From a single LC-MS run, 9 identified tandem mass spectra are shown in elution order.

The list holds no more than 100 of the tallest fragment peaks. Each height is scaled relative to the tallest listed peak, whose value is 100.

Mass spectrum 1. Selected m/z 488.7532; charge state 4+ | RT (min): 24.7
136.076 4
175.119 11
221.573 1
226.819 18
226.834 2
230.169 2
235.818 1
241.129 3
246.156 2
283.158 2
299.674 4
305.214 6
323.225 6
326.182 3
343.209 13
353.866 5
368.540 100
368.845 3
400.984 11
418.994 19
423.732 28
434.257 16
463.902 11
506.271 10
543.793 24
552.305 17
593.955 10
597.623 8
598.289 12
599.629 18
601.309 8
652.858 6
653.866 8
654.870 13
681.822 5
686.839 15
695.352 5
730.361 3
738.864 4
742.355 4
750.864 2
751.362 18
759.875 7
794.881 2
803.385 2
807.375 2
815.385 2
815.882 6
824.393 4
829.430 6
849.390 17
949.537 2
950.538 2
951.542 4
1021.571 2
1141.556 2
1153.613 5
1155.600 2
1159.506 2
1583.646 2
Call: [+304.2071]-EEGNDTRPSRYPAR [confident, 99%]
Mods: a TMTpro tag on the N-terminus
Precursor mass error: +0.2 ppm
Observed mass: 1950.984 Da
Fragment assignments: y9^3+ at 368.540, y7^2+ at 423.732, y9-NH3^2+ at 543.793, y13-NH3^2+ at 751.362, y9^2+ at 552.305, b5 at 849.390, b1 at 434.257, y12-NH3^2+ at 686.839, y3 at 343.209, y1 at 175.119, y12^3+ at 463.902, y4 at 506.271, y10-NH3^2+ at 601.309, y13^2+ at 759.875, cleaved tag at 305.214, y7-NH3 at 829.430, y12^2+ at 695.352, Imm-Y at 136.076, y3-NH3 at 326.182, y13-H2O^2+ at 750.864, y2 at 246.156

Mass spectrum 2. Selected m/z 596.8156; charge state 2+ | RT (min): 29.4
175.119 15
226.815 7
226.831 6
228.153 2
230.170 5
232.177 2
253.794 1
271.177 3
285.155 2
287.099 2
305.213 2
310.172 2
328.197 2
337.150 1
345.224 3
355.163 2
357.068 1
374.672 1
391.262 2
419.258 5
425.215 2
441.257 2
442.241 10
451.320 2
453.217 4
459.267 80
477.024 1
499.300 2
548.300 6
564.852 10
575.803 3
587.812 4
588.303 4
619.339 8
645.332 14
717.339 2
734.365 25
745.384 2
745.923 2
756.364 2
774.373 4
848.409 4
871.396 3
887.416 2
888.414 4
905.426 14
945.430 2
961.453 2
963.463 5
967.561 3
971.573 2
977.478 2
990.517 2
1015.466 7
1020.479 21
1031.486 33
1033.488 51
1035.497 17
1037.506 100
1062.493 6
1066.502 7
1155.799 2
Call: [+304.2071]-NEADNGLR [confident, 99%]
Mods: a TMTpro tag on the N-terminus
Precursor mass error: -0.2 ppm
Observed mass: 1191.617 Da
Fragment assignments: y4 at 459.267, b4 at 734.365, y1 at 175.119, b6 at 905.426, y6 at 645.332, y4-NH3 at 442.241, b3 at 619.339, b2 at 548.300, b1 at 419.258, y7 at 774.373, b5 at 848.409, precursor-H2O^2+ at 587.812, precursor-NH3^2+ at 588.303, y3 at 345.224, y2-NH3 at 271.177, int. NGL at 285.155, y3-NH3 at 328.197, y7-H2O at 756.364, b4-NH3 at 717.339, cleaved tag at 305.213, b6-H2O at 887.416, y4-H2O at 441.257, a1 at 391.262, int. DNG at 287.099

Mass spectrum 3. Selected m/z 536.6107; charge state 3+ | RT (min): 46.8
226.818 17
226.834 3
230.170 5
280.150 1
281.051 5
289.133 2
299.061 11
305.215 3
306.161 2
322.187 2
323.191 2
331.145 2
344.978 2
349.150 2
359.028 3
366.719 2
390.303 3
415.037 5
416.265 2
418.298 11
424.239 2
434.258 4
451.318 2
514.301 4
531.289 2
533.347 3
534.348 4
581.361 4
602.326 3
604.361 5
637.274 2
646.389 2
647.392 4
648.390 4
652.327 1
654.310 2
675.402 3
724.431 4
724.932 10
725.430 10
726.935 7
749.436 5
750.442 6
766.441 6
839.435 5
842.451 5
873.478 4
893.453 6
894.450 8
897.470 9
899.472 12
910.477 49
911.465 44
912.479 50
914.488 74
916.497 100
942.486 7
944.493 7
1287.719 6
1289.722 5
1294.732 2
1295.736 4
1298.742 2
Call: [+304.2071]-ELGASDEADLQR [fairly confident, 90%]
Mods: a TMTpro tag on the N-terminus
Precursor mass error: -1.3 ppm
Observed mass: 1606.810 Da
Fragment assignments: b3 at 604.361, b1 at 434.258, y5 at 602.326, b4 at 675.402, cleaved tag at 305.215, y4 at 531.289, y3 at 416.265

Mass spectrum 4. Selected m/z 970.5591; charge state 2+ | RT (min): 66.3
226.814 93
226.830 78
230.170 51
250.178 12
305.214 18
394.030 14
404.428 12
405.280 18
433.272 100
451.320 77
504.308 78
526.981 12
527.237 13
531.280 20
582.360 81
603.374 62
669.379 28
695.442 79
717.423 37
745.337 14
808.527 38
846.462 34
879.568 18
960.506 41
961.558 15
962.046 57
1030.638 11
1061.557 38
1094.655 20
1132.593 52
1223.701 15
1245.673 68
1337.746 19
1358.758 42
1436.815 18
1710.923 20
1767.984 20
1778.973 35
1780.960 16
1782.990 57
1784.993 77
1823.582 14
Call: [+304.2071]-QAVNENTALLMK[+304.2071] [confident, 99%]
Mods: a TMTpro tag on the N-terminus and a TMTpro tag on K12
Precursor mass error: -1.1 ppm
Observed mass: 1939.104 Da
Fragment assignments: b1 at 433.272, y2 at 582.360, y3 at 695.442, b2 at 504.308, y1 at 451.320, b9 at 1245.673, b3 at 603.374, precursor-NH3^2+ at 962.046, b8 at 1132.593, b10 at 1358.758, b6 at 960.506, b7 at 1061.557, y4 at 808.527, b4 at 717.423, b5 at 846.462, y9^2+ at 669.379, y7 at 1094.655, y9 at 1337.746, cleaved tag at 305.214, a1 at 405.280, y5 at 879.568, y10 at 1436.815, y8 at 1223.701, precursor-H2O^2+ at 961.558

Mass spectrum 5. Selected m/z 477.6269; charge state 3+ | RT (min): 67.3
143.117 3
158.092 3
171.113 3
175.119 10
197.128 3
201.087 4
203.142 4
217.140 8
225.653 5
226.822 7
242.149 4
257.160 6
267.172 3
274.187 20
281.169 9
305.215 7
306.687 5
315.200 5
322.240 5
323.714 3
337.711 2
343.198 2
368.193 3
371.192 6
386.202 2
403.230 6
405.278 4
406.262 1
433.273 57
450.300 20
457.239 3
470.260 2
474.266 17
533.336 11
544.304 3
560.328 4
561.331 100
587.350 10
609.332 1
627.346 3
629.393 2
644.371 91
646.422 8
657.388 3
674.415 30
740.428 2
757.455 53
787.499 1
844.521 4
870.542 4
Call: [+304.2071]-QQIIGLAEVR [confident, 99%]
Mods: a TMTpro tag on the N-terminus
Precursor mass error: +0.8 ppm
Observed mass: 1429.859 Da
Fragment assignments: b2 at 561.331, y6 at 644.371, b1 at 433.273, y7 at 757.455, b3 at 674.415, y2 at 274.187, y4 at 474.266, a2 at 533.336, y5 at 587.350, y1 at 175.119, a3 at 646.422, cleaved tag at 305.215, y3 at 403.230, y2-NH3 at 257.160, int. GLAE at 371.192, b5 at 844.521, y8 at 870.542, int. QI at 242.149, int. AE at 201.087, a1 at 405.278, int. IG at 171.113, y6-NH3 at 627.346, b2-NH3 at 544.304, int. IG-CO at 143.117, y4-NH3 at 457.239, b3-NH3 at 657.388, y1-NH3 at 158.092, y7-NH3 at 740.428, y3-NH3 at 386.202, b4 at 787.499

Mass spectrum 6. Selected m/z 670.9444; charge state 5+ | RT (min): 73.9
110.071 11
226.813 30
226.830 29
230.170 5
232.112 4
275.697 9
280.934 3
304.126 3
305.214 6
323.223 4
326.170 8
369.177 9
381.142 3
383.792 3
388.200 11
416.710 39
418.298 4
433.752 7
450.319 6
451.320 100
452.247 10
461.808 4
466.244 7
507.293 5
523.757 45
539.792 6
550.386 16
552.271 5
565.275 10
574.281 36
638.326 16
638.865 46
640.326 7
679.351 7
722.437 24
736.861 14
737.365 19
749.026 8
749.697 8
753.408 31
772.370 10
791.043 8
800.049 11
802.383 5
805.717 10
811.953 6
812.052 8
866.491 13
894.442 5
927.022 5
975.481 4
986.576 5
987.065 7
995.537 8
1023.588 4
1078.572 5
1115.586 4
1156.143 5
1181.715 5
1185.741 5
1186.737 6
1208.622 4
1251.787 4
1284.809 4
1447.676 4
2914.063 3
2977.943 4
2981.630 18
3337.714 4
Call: [+304.2071]-MAMHGVDTPIDYLNSHGTSTPVGDVK[+304.2071] [confident, 99%]
Mods: a TMTpro tag on the N-terminus and a TMTpro tag on K26
Precursor mass error: -2.3 ppm
Observed mass: 3349.686 Da
Fragment assignments: y1 at 451.320, b7^2+ at 523.757, b5^2+ at 416.710, b8^2+ at 574.281, y4 at 722.437, b11^2+ M+1 at 737.365, b3 at 638.326, y2 at 550.386, b11^2+ at 736.861, Imm-H at 110.071, b4^2+ at 388.200, b8-H2O^2+ at 565.275, int. PVGD at 369.177, y2^2+ at 275.697, b18^3+ at 749.026, int. PID at 326.170, b6^2+ at 466.244, b10^2+ at 679.351, cleaved tag at 305.214, b2 at 507.293, b15^2+ at 975.481

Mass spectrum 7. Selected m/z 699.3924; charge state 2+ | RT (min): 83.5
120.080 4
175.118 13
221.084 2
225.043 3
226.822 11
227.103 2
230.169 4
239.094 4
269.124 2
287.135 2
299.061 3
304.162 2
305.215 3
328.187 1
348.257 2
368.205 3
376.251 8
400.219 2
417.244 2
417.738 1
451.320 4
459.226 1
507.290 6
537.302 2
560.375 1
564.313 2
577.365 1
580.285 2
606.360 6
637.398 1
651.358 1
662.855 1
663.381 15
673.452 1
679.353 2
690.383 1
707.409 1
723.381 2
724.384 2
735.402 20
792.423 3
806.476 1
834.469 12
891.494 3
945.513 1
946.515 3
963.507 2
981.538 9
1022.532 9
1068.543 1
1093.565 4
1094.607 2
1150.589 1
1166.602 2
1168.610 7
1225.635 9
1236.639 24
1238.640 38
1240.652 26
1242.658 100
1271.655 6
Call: [+304.2071]-AMVEVFLER [confident, 99%]
Mods: a TMTpro tag on the N-terminus
Precursor mass error: -0.5 ppm
Observed mass: 1396.770 Da
Fragment assignments: b4 at 735.402, y5 at 663.381, y1 at 175.118, b5 at 834.469, y8 at 1022.532, b6 at 981.538, b1 at 376.251, b3 at 606.360, b2 at 507.290, Imm-F at 120.080, cleaved tag at 305.215, y6 at 792.423, y7 at 891.494, y4 at 564.313, y3-NH3 at 400.219, a1 at 348.257, y3 at 417.244, y2-NH3 at 287.135, y2 at 304.162, a5 at 806.476, a4 at 707.409, int. MVEV at 459.226, int. VEV at 328.187, precursor-H2O^2+ at 690.383

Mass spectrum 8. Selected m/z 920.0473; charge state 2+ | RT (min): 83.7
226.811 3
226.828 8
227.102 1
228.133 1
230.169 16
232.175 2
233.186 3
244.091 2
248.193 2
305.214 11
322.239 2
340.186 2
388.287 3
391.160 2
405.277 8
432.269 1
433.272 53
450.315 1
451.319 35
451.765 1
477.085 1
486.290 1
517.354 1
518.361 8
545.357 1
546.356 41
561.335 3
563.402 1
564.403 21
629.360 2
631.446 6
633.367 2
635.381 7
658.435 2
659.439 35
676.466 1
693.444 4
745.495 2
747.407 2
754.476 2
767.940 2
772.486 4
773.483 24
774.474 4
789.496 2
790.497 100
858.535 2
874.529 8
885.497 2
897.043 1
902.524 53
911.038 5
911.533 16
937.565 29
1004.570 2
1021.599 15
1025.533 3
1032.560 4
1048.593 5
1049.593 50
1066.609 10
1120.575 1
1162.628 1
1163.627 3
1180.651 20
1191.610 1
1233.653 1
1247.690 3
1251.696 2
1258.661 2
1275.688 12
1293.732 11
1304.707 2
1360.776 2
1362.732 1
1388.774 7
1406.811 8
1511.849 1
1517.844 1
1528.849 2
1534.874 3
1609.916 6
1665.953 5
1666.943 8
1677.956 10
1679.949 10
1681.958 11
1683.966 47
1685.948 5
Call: [+304.2071]-QLLNEFPELK[+304.2071] [confident, 99%]
Mods: a TMTpro tag on the N-terminus and a TMTpro tag on K10
Precursor mass error: +0.1 ppm
Observed mass: 1838.080 Da
Fragment assignments: y4 at 790.497, b1 at 433.272, b5 at 902.524, b6 at 1049.593, b2 at 546.356, y1 at 451.319, b3 at 659.439, y5 at 937.565, b4 at 773.483, y2 at 564.403, y7 at 1180.651, precursor-NH3^2+ at 911.533, a6 at 1021.599, b8 at 1275.688, y8 at 1293.732, cleaved tag at 305.214, y6 at 1066.609, a5 at 874.529, a2 at 518.361, a1 at 405.277, y9 at 1406.811, b9 at 1388.774, a3 at 631.446, y6-H2O at 1048.593, precursor-H2O^2+ at 911.038, b6-NH3 at 1032.560, y3 at 693.444, y4-H2O at 772.486, y7-NH3 at 1163.627, a8 at 1247.690, b8-NH3 at 1258.661, int. NEF at 391.160, int. PEL at 340.186, b5-NH3 at 885.497, int. NE at 244.091, a9 at 1360.776, int. PE at 227.102, int. LN at 228.133

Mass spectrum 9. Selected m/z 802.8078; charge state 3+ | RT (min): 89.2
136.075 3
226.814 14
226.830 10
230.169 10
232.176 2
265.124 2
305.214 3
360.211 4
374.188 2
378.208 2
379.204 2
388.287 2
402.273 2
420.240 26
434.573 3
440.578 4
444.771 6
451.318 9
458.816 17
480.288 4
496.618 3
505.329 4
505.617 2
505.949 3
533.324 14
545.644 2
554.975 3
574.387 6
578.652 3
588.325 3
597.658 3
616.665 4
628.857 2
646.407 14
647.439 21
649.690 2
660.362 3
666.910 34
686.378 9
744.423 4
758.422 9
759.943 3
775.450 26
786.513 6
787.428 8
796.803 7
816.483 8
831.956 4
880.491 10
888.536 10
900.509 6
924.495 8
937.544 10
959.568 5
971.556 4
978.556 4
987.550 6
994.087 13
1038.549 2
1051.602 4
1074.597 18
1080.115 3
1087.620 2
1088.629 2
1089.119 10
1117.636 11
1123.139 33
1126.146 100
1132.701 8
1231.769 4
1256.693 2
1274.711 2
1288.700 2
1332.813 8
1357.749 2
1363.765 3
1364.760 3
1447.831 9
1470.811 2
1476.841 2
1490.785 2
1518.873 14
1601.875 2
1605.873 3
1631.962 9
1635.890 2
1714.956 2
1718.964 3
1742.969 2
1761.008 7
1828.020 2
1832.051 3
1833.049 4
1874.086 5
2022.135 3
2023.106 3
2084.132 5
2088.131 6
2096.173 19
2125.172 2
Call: [+304.2071]-DILELADTVSELRPVK[+304.2071] [confident, 99%]
Mods: a TMTpro tag on the N-terminus and a TMTpro tag on K16
Precursor mass error: -0.5 ppm
Observed mass: 2405.402 Da
Fragment assignments: y9^2+ at 666.910, b1 at 420.240, b4 at 775.450, y3 at 647.439, b7 at 1074.597, y5^2+ at 458.816, y11 at 1518.873, b2 at 533.324, b3 at 646.407, y15^2+ at 994.087, b5 at 888.536, y14^2+ at 937.544, b13^2+ at 880.491, y1 at 451.318, y10 at 1447.831, y12 at 1631.962, y7 at 1132.701, y12^2+ at 816.483, y9 at 1332.813, y13 at 1761.008, precursor-H2O^3+ at 796.803, y4-NH3 at 786.513, b6 at 959.568, y14 at 1874.086, y8 at 1231.769, a2 at 505.329, b15^2+ at 978.556, y11^2+ at 759.943, cleaved tag at 305.214, b11 at 1490.785, b9-H2O at 1256.693, y4^2+ at 402.273, b9 at 1274.711

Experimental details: Digestion was done with trypsin. Measurements were performed with Orbitrap Fusion Lumos as the instrument.